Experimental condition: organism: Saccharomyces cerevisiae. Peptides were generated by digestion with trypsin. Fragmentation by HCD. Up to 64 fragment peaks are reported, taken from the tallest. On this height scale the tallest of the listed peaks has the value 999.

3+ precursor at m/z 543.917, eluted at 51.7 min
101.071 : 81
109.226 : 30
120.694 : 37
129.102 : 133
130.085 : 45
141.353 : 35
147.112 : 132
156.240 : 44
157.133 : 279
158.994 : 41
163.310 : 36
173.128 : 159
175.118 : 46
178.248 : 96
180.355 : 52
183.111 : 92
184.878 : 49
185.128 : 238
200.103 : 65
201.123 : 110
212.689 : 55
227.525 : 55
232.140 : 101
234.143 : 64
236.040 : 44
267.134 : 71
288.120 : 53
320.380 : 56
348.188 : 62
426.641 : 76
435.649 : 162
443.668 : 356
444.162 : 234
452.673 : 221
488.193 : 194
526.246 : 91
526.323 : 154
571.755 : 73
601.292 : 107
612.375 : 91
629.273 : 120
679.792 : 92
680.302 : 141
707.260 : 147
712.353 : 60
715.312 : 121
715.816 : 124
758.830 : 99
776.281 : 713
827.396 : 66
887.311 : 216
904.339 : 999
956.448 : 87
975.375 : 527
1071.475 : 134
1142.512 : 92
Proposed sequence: LSATDADEDNHLNSK, 0.99
Mods: none
Elemental formula: C65H104N20O29
Calculated monoisotopic mass: 1628.7278 Da
Matched intensity: 23%
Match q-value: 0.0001
Precursor neutral mass: 1628.729 Da
Residues whose order the peaks leave open: D9-L12
Interpreted peaks: y1-H2O = 129.102, y1-NH3 = 130.085, y1 = 147.112, a2 = 173.128, b2-H2O = 183.111, b2 = 201.123, y2 = 234.143, y3 = 348.188, y10++ = 571.755, y11++ = 629.273, y12++ = 679.792, y13++ = 715.312, y13++ M+1 = 715.816, y14++ = 758.830, y7 = 827.396, y8 = 956.448, y9 = 1071.475, y10 = 1142.512